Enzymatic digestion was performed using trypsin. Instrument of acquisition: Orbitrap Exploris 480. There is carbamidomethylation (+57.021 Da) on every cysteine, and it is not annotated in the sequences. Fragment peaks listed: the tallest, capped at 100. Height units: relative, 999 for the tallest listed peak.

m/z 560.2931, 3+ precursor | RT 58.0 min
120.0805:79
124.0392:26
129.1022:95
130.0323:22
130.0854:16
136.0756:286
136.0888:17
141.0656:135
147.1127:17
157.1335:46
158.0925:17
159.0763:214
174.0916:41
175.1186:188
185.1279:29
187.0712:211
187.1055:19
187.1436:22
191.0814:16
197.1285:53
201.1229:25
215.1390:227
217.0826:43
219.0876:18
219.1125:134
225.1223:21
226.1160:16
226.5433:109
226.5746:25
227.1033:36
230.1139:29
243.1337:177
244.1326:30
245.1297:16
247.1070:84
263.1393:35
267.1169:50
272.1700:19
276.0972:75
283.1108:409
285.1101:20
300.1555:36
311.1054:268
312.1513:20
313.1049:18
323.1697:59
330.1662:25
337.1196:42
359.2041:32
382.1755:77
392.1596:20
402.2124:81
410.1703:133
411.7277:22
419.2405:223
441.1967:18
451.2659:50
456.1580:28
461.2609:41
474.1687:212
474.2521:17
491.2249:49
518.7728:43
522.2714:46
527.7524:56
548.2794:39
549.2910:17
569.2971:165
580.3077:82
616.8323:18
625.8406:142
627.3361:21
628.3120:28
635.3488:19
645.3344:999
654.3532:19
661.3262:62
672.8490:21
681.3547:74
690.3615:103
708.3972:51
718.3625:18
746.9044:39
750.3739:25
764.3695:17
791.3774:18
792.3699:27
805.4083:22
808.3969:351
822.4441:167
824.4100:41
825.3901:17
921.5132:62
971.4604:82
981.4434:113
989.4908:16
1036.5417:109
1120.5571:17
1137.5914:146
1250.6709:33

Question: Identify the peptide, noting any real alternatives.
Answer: GELEITDVNKEYLR
Posterior probability: 99%
Close rivals: none close

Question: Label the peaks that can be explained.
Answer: imm. Y = 136.0756, y1-NH3 = 158.0925, a2 = 159.0763, y1 = 175.1186, b2 = 187.0712, b3 = 300.1555, internal-ITD = 330.1662, y6(2+) = 411.7277, y3 = 451.2659, y7(2+) = 461.2609, y8(2+) = 518.7728, y9(2+) = 569.2971, y4 = 580.3077, y10-H2O(2+) = 616.8323, y10(2+) = 625.8406, y11-H2O(2+) = 681.3547, y11(2+) = 690.3615, y5 = 708.3972, y12(2+) = 746.9044, y6 = 822.4441, y7 = 921.5132, b9 = 971.4604, y8 = 1036.5417, y9-NH3 = 1120.5571, y9 = 1137.5914, y10 = 1250.6709
Likely co-fragmented peptide: M[+15.9949]YYPEPFR/2 at m/z 559.75, with b2 = 311.1054, y3 = 419.2405, b3 = 474.1687, y4 = 548.2794, y5 = 645.3344, y6 = 808.3969